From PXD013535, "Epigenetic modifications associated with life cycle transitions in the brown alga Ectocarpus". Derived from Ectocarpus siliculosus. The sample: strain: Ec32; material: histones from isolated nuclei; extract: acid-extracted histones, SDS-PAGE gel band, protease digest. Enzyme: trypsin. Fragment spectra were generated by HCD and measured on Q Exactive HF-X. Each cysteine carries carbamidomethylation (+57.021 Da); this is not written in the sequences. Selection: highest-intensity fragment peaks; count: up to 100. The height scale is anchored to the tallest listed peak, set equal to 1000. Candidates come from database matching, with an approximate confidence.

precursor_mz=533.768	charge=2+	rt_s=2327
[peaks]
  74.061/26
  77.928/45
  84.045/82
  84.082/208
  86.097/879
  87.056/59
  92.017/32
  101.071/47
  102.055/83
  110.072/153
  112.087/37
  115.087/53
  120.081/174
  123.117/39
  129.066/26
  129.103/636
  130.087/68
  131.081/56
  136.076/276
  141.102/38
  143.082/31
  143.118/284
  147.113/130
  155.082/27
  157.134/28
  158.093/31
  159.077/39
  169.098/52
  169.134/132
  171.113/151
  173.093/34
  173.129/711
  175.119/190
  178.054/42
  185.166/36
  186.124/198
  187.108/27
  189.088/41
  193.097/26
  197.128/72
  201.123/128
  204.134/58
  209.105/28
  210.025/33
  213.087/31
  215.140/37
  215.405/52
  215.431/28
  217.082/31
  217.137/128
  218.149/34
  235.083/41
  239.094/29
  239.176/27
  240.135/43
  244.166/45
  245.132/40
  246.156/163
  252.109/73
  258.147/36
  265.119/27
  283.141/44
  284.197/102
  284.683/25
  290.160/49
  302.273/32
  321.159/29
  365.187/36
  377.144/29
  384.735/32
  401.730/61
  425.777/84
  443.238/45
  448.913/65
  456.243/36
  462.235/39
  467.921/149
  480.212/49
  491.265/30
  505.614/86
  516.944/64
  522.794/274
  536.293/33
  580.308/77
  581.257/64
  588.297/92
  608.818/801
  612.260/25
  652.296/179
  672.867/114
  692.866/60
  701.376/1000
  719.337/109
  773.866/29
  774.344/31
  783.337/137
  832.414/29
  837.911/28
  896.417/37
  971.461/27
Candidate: GIIMATDM(+15.99)AK (99%)
Modifications: oxidation on M8
Molecular formula: C44H79N11O15S2
Monoisotopic mass: 1065.5199 Da
Explained intensity: 31%
Peak assignments: {"imm L/I": 86.097, "y1-H2O": 129.103, "a2": 143.118, "imm K-NH3": 84.082, "y6": 652.296, "b2": 171.113, "y7": 783.337, "y1": 147.113, "y2-NH3": 201.123, "y7-CH4SO": 719.337, "b3": 284.197, "y6-CH4SO": 588.297, "y1-NH3": 130.087, "y5": 581.257, "y4": 480.212, "y8": 896.417, "y3": 365.187, "y2": 218.149, "imm T": 74.061}